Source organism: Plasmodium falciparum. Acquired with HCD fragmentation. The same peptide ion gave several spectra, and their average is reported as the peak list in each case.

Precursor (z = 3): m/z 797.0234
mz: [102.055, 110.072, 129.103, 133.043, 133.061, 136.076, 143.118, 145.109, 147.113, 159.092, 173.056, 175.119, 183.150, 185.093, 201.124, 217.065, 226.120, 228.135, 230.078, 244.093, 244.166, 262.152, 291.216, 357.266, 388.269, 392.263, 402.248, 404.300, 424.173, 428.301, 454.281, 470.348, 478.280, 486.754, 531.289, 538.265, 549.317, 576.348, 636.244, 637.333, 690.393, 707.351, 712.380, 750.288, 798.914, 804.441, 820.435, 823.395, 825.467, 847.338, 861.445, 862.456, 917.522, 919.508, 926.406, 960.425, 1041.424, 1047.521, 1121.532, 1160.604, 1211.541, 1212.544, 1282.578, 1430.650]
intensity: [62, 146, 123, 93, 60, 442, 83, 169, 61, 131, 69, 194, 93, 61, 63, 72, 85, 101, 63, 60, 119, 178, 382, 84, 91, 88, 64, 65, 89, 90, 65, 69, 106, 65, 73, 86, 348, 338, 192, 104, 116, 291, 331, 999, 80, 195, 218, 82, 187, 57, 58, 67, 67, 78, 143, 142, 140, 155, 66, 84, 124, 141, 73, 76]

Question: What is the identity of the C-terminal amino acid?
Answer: Arginine, i.e. R.

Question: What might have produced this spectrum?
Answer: [+144.1021]-C[+57.0215]SEDNPLFAGIDC[+57.0215]EVFESR (prob. 99%)

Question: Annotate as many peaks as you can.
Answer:
- imm(E), 102.055
- imm(C(cam)), 133.043
- whole tag, 145.109
- y1, 175.119
- y2, 262.152
- y4, 538.265
- b4, 636.244
- y5, 637.333
- b5, 750.288
- b6, 847.338
- y7, 926.406
- b7, 960.425
- y10, 1211.541
- y10 isotope, 1212.544
- y11, 1282.578

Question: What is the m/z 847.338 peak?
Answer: Ion: b6. m/z: 847.338. Corresponds to the first 6 residues (CSEDNP), charge 1+.

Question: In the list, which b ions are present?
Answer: b4, b5, b6 and b7.